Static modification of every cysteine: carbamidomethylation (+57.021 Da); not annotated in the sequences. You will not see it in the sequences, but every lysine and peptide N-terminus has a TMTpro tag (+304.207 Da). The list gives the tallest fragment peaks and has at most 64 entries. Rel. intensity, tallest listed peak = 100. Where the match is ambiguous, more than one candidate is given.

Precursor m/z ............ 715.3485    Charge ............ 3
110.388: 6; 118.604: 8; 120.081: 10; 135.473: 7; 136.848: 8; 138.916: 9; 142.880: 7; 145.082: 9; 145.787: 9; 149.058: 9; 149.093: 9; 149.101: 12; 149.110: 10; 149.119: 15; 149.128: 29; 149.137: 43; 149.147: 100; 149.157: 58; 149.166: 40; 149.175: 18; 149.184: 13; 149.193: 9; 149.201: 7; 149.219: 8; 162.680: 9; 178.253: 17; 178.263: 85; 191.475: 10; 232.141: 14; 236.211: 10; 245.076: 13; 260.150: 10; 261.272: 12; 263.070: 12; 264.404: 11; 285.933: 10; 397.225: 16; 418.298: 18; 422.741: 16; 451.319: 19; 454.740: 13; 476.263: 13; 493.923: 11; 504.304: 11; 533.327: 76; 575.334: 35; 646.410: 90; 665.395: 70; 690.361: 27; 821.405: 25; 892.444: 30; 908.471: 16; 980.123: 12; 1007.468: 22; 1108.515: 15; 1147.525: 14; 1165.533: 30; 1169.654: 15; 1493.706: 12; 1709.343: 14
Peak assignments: 232.141 -> y(2), 476.263 -> y(4), 575.334 -> y(5), 690.361 -> y(6), 821.405 -> y(7), 892.444 -> y(8), 1007.468 -> y(9), 1108.515 -> y(10), 1165.533 -> y(11), 418.298 -> b(1), 533.327 -> b(2), 646.410 -> b(3), 908.471 -> b(5), 1147.525 -> y(11)-H2O
Peptide matches:
* LDLM(+15.99)DAGTDAMDVLMGR - 99%
Monoisotopic mass: 2143.0284 Da
Precursor error: -2.2 ppm
Share of listed intensity explained: 33%
Cleavages seen: 13 of 16
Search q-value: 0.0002
From protein: Dynamin-1-like protein (Dnm1l, Q8K1M6)
Taxon: Mus musculus
Precursor neutral mass: 2143.024 Da

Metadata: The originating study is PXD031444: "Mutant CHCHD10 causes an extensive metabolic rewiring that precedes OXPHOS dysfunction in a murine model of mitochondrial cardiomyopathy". This one is from Mus musculus. The sample: material: heart. Proteins were subjected to digestion with trypsin. The fragmentation method was HCD, and the measurements were made on Orbitrap Fusion Lumos.